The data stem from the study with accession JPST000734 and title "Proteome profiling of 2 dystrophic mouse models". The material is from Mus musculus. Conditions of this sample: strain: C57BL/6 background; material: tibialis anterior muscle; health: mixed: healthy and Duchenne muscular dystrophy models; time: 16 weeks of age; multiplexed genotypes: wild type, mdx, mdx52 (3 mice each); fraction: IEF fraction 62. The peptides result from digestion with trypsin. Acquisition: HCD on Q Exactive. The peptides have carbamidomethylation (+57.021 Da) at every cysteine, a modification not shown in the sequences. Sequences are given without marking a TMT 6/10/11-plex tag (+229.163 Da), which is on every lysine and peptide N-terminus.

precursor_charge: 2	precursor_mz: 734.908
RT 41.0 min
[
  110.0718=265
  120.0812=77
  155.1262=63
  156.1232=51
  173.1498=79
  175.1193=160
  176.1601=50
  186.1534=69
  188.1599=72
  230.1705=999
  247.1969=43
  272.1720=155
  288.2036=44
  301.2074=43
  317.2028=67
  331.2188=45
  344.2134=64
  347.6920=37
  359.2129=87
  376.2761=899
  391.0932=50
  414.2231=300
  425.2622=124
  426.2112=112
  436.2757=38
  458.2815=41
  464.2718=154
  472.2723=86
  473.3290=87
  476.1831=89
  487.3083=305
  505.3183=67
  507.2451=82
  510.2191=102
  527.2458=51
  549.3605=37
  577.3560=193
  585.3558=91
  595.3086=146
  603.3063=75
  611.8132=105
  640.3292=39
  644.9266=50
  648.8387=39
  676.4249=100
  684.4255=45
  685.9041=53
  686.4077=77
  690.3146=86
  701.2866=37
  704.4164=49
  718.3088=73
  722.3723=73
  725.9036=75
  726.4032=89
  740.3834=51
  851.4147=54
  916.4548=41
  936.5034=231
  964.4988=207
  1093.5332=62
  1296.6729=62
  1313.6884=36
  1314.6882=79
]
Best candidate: NQLVEIEK with a calcium ion in place of two protons (+37.947 Da); the site is not settled
Certainty: fairly confident
Runners-up: n/a
Source protein: Haptoglobin (Hp, Q61646)
Residues: 169-176
Observed mass: 1467.801 Da
Matched peaks:
y1	376.28
y2	505.32
b1	344.21
b2	472.27
b3	585.36
b4	684.43
b5	851.41
b6	964.50
b7	1093.53
y2-H2O	487.31
a6	936.50
precursor-H2O²⁺	725.90
cleaved tag	230.17
precursor-H2O²⁺ isotope	726.40